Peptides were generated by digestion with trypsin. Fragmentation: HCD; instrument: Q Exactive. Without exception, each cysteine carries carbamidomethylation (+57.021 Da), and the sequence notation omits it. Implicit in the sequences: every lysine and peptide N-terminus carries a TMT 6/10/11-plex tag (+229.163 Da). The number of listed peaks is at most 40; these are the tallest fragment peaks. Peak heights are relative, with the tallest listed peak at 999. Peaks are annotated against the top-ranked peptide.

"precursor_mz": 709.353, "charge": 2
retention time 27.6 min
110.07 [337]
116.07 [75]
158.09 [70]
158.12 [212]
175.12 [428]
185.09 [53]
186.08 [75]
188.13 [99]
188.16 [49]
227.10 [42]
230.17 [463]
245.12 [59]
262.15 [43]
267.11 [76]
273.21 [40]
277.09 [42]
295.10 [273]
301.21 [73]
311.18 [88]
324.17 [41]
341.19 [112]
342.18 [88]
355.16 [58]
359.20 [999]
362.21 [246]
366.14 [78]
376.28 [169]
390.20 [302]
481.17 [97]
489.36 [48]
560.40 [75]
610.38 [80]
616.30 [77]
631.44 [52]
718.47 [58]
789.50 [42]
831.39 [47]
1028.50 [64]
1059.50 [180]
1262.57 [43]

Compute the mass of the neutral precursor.
The calculation (m/z − 1.00728) × 2 returns 1416.691 Da.

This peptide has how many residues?
Peptide length = 10 residues.

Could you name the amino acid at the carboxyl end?
It is arginine (R).

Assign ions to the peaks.
| m/z | ion |
|---|---|
| 175.12 | y1 +R |
| 262.15 | y2 +S |
| 359.20 | y3 +P |
| 1028.50 | y9 |
| 390.20 | b1 +C |
| 616.30 | b3 +PE |
| 831.39 | b5 +QS |
| 1059.50 | b7 +LD |
| 158.09 | y1-NH3 |
| 245.12 | y2-NH3 |
| 341.19 | y3-H2O |
| 342.18 | y3-NH3 |
| 362.21 | a1 |
| 185.09 | internal-PS |
| 227.10 | internal-PE |
| 355.16 | internal-PEQ |
| 230.17 | tag ion |

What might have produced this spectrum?
CPEQSLDPSR, 99%

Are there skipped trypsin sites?
Zero.